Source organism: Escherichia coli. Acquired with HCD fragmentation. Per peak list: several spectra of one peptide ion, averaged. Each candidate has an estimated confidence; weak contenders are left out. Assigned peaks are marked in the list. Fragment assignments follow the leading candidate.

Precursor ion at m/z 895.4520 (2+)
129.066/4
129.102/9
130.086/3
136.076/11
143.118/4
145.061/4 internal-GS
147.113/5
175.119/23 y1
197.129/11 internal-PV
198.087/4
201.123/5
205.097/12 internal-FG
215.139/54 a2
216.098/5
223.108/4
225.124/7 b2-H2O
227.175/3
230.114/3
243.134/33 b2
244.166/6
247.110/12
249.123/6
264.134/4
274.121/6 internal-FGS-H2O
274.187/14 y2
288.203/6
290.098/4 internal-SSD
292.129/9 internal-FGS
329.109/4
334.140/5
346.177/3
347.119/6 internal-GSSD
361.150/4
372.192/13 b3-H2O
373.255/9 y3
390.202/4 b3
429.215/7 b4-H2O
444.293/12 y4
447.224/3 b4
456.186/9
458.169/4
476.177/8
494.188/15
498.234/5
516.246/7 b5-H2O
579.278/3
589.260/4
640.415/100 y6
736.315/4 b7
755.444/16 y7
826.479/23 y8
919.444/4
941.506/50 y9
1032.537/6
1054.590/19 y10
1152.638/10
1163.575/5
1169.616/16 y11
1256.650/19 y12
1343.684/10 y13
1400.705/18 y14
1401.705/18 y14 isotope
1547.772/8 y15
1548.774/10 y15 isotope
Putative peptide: EIFGSSDIDADPVAVVR (confident, 99%)
Modified residues: none; Calculated mass: 1788.8894 Da; Explained intensity: 75%; Backbone bonds with an ion: 14 of 16